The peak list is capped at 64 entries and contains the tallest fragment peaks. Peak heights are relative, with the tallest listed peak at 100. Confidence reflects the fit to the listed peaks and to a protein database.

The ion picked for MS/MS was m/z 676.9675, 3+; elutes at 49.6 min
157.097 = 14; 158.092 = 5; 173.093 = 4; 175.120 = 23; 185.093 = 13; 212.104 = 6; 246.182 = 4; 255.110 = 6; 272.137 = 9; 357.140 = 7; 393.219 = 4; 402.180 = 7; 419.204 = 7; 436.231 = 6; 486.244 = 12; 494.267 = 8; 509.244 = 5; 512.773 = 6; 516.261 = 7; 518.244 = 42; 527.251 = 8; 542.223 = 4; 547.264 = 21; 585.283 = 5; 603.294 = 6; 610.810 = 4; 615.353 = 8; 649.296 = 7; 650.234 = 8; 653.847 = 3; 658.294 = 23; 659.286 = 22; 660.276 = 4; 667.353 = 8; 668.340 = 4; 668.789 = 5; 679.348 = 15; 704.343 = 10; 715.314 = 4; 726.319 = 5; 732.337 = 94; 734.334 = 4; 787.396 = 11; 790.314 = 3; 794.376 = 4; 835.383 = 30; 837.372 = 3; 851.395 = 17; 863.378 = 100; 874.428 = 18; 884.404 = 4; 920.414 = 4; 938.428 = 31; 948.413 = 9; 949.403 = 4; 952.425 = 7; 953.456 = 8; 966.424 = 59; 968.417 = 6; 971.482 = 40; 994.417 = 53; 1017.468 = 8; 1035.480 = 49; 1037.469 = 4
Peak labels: 246.182 -> y2 +VK; 393.219 -> y3 +M(ox); 494.267 -> y4 +T; 679.348 -> y6 +GQ; 794.376 -> y7 +D; 851.395 -> y8 +G; 938.428 -> y9 +S; 1035.480 -> y10 +P; 518.244 -> y10++; 516.261 -> b4; 603.294 -> b5 +S; 732.337 -> b6 +E; 863.378 -> b7 +M; 994.417 -> b8 +M; 787.396 -> y8-CH4SO; 874.428 -> y9-CH4SO; 920.414 -> y9-H2O; 971.482 -> y10-CH4SO; 1017.468 -> y10-H2O; 486.244 -> y10-CH4SO++; 509.244 -> y10-H2O++; 585.283 -> b5-H2O; 715.314 -> b6-NH3; 704.343 -> a6; 835.383 -> a7; 966.424 -> a8; 157.097 -> PS-CO internal; 185.093 -> PS internal; 357.140 -> PSGD internal; 542.223 -> PSGDGQ internal
Hits: {"RVMESEMMPSGDGQTM(ox)VK": "99%"}
PTMs: oxidation on M16 | Molecular formula: C80H137N23O30S4 | Monoisotopic mass: 2027.8785 Da | Matched intensity: 72% | Cleavages seen: 12 of 17 | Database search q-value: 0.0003 | Stretches of unproven order: R1-E4, G13-Q14, V17-K18

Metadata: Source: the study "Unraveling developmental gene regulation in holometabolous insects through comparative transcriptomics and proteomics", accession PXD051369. Sampled organism(s): Bombyx mori. Conditions of this sample: material: whole animal; time: pupa, day 3 post-pupation; stage: pupa. Proteins were subjected to digestion with trypsin. Spectra from Orbitrap Exploris 480, fragmentation method HCD.